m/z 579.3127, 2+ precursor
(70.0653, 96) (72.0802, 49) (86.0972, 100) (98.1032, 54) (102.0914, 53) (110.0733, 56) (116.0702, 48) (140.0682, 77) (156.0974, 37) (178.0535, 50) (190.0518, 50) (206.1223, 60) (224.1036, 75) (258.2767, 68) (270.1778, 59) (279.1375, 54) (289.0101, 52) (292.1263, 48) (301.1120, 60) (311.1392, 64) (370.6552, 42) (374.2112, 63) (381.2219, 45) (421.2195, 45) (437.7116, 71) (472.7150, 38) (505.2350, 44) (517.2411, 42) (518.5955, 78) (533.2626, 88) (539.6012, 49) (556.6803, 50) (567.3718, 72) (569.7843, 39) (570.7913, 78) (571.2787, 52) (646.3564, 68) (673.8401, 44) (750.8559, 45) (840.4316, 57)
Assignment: GFIGHIAEGTR [0.90]
Chemical formula: C51H80N16O15
Theoretical neutral mass: 1156.5989 Da
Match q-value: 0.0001
Species: Haloferax mediterranei
Residues whose order the peaks leave open: G1-I3, G4-H5, A7-R11
Peak annotations: 533.2626 is y(5), 646.3564 is y(6), 840.4316 is y(8), 570.7913 is p-NH3^2+, 86.0972 is imm(L/I), 110.0733 is imm(H)

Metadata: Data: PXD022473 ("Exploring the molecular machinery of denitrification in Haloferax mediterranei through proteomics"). Taxonomy: Haloferax mediterranei ATCC 33500. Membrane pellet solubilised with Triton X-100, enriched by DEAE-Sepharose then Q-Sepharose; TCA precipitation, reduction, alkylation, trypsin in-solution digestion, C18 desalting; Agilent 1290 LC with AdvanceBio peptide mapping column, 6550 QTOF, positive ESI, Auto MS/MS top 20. Sample details: strain: R-4 (ATCC 33500); material: membrane fraction (detergent micelles); genotype: wild type; treatment: anaerobic with 50 mM nitrate (denitrifying); time: 6 days anaerobic incubation; medium: 20% salt water with 0.5% yeast extract; extract: Triton X-100 solubilised membrane proteins; method: reversed-phase peptide LC, positive ESI QTOF, Auto MS/MS. Protease: trypsin. Fragmentation: CID.